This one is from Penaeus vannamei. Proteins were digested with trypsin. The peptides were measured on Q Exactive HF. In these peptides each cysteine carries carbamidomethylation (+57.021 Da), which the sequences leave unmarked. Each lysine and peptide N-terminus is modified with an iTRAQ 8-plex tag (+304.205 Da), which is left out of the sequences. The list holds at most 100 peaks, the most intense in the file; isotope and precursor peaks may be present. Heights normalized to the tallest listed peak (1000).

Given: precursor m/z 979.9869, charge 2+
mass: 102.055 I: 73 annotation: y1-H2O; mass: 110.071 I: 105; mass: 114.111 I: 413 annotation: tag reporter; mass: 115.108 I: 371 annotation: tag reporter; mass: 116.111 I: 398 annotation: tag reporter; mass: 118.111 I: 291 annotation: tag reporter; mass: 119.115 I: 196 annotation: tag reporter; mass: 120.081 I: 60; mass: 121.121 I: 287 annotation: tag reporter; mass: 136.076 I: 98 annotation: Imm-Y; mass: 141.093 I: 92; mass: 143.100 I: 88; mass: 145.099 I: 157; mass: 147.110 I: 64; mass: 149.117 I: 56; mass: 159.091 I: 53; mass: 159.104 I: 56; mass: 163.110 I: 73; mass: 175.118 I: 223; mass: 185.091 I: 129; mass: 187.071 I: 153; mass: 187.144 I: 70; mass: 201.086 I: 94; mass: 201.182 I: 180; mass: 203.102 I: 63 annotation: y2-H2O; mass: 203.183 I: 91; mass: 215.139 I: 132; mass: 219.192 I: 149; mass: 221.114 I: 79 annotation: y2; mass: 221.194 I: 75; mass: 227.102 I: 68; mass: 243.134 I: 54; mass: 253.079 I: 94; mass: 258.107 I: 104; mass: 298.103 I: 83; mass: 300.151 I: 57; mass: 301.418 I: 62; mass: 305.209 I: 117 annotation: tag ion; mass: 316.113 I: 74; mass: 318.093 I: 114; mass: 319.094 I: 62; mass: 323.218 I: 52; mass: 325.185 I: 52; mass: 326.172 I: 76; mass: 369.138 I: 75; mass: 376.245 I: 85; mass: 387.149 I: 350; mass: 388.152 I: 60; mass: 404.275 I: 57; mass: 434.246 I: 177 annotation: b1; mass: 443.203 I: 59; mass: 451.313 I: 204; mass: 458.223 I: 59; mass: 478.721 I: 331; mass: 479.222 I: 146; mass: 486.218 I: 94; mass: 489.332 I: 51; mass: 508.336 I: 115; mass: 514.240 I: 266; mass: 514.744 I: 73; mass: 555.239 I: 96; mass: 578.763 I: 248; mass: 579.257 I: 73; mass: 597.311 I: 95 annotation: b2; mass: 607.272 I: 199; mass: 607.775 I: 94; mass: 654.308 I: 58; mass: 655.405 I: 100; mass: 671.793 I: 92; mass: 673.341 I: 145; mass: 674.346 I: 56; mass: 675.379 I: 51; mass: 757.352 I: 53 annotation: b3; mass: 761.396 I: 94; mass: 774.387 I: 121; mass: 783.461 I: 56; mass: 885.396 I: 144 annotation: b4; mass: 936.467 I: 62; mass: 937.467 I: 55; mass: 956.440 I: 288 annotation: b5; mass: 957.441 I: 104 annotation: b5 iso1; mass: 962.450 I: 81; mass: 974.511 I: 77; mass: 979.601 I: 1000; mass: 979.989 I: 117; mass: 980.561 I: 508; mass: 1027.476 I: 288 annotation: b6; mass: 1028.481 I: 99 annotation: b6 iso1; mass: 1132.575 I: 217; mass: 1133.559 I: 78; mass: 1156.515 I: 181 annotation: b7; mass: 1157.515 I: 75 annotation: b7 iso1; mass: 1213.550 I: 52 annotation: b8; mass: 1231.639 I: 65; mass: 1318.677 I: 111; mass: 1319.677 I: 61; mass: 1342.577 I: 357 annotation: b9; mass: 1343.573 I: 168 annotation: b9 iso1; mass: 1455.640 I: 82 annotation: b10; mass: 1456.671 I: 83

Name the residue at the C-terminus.
Threonine, symbol T.

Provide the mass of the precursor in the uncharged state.
(m/z − 1.00728) × 2 = 1957.959 Da.

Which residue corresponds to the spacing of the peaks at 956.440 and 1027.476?
Gap of 71.036 observed, consistent with residue mass 71.037 for alanine (A).

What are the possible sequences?
EYCQAAEGELVAITT
Reliability: confident

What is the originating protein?
C-type lectin (C7M84_007127, A0A3R7M7S8), residues 79 to 93 (not unique: other genes encoding it, 1).

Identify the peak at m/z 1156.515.
mz=1156.515; ion=b7; description=the first 7 residues (EYCQAAE), charge 1+

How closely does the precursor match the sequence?
Since the calculated m/z is 979.9878, the error works out to -0.9 ppm.